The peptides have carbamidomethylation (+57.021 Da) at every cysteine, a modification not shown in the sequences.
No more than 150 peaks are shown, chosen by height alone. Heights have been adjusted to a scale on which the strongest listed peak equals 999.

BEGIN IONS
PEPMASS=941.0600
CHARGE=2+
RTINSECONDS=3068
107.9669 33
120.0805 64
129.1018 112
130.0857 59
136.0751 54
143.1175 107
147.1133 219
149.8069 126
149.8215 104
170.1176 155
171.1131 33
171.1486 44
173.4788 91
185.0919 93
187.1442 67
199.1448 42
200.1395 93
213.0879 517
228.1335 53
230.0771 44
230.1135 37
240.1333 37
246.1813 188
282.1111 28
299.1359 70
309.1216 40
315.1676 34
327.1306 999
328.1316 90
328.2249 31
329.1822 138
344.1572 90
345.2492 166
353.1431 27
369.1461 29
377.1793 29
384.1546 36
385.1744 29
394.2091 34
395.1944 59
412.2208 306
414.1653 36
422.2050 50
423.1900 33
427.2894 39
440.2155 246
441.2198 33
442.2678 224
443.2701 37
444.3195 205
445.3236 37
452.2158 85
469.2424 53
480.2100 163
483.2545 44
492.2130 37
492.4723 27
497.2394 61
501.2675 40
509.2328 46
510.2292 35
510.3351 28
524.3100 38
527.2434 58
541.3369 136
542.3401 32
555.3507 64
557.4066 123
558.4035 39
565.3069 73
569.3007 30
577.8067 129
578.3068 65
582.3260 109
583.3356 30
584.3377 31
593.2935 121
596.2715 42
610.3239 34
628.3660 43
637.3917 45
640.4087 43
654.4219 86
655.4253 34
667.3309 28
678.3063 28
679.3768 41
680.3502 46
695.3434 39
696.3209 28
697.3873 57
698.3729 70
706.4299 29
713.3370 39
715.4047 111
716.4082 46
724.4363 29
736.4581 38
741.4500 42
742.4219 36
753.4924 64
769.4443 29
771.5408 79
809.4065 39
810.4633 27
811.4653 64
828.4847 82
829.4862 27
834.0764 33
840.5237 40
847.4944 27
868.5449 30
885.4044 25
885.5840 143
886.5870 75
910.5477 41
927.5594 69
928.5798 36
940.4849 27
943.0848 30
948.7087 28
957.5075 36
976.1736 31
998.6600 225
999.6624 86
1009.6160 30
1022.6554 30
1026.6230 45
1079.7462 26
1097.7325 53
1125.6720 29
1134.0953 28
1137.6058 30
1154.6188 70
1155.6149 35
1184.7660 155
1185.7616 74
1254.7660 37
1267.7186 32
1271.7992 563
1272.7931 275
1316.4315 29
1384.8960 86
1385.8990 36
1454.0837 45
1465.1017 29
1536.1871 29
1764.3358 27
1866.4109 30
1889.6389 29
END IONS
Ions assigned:
147.1133 → y1
246.1813 → y2
345.2492 → y3
444.3195 → y4
557.4066 → y5
771.5408 → y6
885.5840 → y7
998.6600 → y8
1097.7325 → y9
1184.7660 → y10
1271.7992 → y11
1384.8960 → y12
171.1131 → b2
497.2394 → b5
610.3239 → b6
129.1018 → y1-H2O
130.0857 → y1-NH3
328.2249 → y3-NH3
427.2894 → y4-NH3
868.5449 → y7-NH3
1254.7660 → y11-NH3
741.4500 → y13-NH3++
847.4944 → y15-NH3++
480.2100 → b5-NH3
593.2935 → b6-NH3
143.1175 → a2
469.2424 → a5
582.3260 → a6
315.1676 → internal-NIS
327.1306 → internal-PDN
440.2155 → internal-LPDN
442.2678 → internal-LNK[+86.0368]
541.3369 → internal-VLNK[+86.0368]
555.3507 → internal-LNK[+86.0368]L
328.1316 → internal-PDN isotope
441.2198 → internal-LPDN isotope
443.2701 → internal-LNK[+86.0368] isotope
445.3236 → y4 isotope
542.3401 → internal-VLNK[+86.0368] isotope
886.5870 → y7 isotope
999.6624 → y8 isotope
1185.7616 → y10 isotope
1272.7931 → y11 isotope
1385.8990 → y12 isotope
Proposed peptide: GLPDNISSVLNK[+86.0368]LVVVK
Match confidence: good, 90%
Modified residues: hydroxyisobutyrylation on K12
Precursor error: +3.8 ppm
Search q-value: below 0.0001
Organism: Mus musculus
Observed mass: 1880.105 Da
Residues whose order the peaks leave open: G1-L2, P3-N5

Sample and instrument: The sample was prepared from Mus musculus. Digestion was done with trypsin. Spectra were recorded on Q Exactive Plus using HCD fragmentation.